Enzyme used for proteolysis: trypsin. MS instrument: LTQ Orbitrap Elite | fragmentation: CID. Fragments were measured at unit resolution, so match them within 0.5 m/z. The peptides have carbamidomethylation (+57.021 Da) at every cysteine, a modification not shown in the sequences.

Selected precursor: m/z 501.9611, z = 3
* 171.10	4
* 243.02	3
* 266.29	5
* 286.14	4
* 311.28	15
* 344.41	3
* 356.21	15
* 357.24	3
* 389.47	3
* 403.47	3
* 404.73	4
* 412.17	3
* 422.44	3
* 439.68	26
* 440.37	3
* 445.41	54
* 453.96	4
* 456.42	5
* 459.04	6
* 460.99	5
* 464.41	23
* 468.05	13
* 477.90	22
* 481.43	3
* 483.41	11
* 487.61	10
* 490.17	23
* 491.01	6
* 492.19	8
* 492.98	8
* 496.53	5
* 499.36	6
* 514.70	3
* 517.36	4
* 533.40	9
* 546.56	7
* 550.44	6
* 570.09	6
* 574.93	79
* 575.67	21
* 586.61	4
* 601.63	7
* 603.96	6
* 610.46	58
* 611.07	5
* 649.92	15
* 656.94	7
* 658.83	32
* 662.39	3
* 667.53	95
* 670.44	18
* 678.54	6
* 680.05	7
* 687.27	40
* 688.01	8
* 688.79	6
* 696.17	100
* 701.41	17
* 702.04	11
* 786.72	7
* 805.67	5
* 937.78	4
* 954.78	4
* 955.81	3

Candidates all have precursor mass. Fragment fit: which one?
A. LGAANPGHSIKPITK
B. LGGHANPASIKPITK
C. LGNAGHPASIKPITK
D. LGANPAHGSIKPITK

Which one? C, LGNAGHPASIKPITK.

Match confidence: very high, 99%
Identified fragments:
- y14 2+, 696.17
- y13 2+, 667.53
- y11 2+, 574.93
- y12 2+, 610.46
- y13 3+, 445.41
- y14 3+, 464.41
- y9 2+, 477.90
- b14-H2O 2+, 670.44
- b4, 356.21
- b6-NH3, 533.40
- y10 2+, 546.56
- b6, 550.44
- y9, 954.78
- b2, 171.10
- y4-H2O, 440.37
- y9 isotope, 955.81
- b4 isotope, 357.24